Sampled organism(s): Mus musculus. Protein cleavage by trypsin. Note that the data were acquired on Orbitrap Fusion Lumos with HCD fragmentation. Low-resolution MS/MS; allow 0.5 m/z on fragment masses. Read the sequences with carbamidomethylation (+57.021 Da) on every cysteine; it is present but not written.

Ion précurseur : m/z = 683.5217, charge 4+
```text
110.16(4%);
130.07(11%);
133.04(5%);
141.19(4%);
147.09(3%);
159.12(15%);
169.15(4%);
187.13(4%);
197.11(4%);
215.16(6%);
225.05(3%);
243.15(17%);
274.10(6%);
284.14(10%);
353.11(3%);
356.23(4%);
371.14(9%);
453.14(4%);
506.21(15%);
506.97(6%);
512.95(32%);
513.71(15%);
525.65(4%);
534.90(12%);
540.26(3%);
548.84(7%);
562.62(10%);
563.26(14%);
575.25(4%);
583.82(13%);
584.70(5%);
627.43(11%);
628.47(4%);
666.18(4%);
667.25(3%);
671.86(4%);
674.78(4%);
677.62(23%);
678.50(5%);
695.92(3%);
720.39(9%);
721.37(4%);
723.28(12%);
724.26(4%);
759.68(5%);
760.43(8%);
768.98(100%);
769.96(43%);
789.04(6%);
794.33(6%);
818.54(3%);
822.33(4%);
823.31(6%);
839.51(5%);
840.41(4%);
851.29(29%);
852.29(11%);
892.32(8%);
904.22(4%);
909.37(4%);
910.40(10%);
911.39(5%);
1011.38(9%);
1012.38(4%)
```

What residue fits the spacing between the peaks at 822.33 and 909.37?
Taking the difference yields 87.04, in agreement with serine (S), residue mass 87.03.

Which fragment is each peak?
110.16  imm. H
130.07  y1-NH3+
147.09  y1+
159.12  imm. W
169.15  b2-H2O+
187.13  b2+
284.14  y2+
453.14  b4+
512.95  y13+++
575.25  y4+
583.82  y9++
627.43  y10++
720.39  y12++
768.98  y13++
818.54  y14++
822.33  y6+
823.31  b8+
909.37  y7+
910.40  b9+

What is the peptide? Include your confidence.
GEEHPEGSSWVPADSPCSSCMCHK (firm, 99%)

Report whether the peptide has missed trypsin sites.
Zero missed sites.

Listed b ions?
b2, b4, b8 and b9.

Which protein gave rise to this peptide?
Kielin/chordin-like protein (Kcp, Q3U492), residues 964 to 987.

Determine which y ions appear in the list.
y1, y2, y4, y6, y7, y9, y10, y12, y13 and y14.